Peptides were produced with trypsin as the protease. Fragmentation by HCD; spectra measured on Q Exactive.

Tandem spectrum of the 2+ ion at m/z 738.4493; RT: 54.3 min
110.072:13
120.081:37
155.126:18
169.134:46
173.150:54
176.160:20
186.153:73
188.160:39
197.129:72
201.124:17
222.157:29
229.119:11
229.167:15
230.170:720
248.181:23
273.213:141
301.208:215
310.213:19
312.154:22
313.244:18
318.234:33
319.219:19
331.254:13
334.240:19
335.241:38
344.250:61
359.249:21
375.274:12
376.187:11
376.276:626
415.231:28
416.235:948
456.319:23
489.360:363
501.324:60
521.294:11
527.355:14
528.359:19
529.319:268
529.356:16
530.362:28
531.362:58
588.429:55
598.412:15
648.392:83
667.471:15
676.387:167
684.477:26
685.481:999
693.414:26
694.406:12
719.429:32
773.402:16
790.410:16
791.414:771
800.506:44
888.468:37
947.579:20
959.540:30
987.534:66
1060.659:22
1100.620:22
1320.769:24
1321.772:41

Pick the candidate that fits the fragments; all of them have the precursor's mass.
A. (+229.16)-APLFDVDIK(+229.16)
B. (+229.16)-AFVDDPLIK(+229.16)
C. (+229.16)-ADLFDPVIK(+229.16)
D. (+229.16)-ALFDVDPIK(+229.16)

Answer: C ((+229.16)-ADLFDPVIK(+229.16)).

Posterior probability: 0.99
Fragment matches: 376.276 = y1, 489.360 = y2, 588.429 = y3, 685.481 = y4, 800.506 = y5, 947.579 = y6, 1060.659 = y7, 301.208 = b1, 416.235 = b2, 529.319 = b3, 676.387 = b4, 791.414 = b5, 888.468 = b6, 987.534 = b7, 1100.620 = b8, 359.249 = y1-NH3, 667.471 = y4-H2O, 773.402 = b5-H2O, 273.213 = a1, 501.324 = a3, 648.392 = a4, 959.540 = a7, 169.134 = internal PV-CO, 197.129 = internal PV, 201.124 = internal DL-CO, 229.119 = internal DL, 310.213 = internal PVI, 312.154 = internal DPV, 376.187 = internal DLF, 120.081 = immonium F, 230.170 = intact tag